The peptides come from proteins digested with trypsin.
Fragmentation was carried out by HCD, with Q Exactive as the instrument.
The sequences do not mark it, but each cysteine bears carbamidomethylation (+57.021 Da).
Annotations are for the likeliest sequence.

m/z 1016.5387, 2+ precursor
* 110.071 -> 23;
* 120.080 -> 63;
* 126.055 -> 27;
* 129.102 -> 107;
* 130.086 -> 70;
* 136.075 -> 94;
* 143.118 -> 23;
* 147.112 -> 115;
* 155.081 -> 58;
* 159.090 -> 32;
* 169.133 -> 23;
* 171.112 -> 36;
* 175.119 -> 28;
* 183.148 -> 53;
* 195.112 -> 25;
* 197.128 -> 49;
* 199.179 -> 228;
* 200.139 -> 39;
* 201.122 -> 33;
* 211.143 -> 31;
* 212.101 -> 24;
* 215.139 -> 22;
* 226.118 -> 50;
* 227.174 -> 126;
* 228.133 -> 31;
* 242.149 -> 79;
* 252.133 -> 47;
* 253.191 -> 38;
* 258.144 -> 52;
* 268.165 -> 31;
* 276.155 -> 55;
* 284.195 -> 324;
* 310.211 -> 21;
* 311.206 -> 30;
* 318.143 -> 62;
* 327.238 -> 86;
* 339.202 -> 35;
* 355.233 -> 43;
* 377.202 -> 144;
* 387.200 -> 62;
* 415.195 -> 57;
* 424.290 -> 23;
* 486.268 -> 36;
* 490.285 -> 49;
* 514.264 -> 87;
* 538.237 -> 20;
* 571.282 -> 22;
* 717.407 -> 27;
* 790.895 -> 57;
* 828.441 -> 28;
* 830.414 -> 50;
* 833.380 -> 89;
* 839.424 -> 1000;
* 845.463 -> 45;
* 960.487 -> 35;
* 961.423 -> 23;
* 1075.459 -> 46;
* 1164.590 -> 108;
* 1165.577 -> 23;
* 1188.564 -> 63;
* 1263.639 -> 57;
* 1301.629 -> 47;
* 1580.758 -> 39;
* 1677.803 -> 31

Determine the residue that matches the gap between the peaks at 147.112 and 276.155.
The difference is 129.043, which corresponds to glutamate (E), residue mass 129.043.

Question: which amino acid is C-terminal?
Lysine, K.

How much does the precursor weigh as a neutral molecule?
Neutral mass = 2 × (m/z − 1.00728) = 2031.063 Da.

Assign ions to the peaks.
147.11 = y1 +K, 276.16 = y2 +E, 377.20 = y3 +T, 490.29 = y4 +L, 717.41 = y7 +GGL, 845.46 = y8 +Q, 960.49 = y9 +D, 1164.59 = y11 +GF, 1263.64 = y12 +V, 790.90 = y15(2+) +PGY, 839.42 = y16(2+) +P, 227.17 = b2 +LI, 284.20 = b3 +G, 355.23 = b4 +A, 129.10 = y1-18, 130.09 = y1-17, 258.14 = y2-18, 828.44 = y8-17, 830.41 = y16-18(2+), 199.18 = a2, 327.24 = a4, 143.12 = internal IG-28, 155.08 = internal PG, 171.11 = internal IG, 195.11 = internal PP, 197.13 = internal LT-18, 215.14 = internal LT, 226.12 = internal GAP, 228.13 = internal GGL, 242.15 = internal IGA, 252.13 = internal PPG, 318.14 = internal PGY, 339.20 = internal IGAP, 415.20 = internal PPGY, 514.26 = internal PPGYV, 571.28 = internal PPGYVG, 120.08 = imm. F, 136.08 = imm. Y

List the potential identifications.
LIGAPPGYVGFDQGGLLTEK
Posterior probability: 0.99
Alternative assignments: n/a

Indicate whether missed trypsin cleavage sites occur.
No missed cleavages.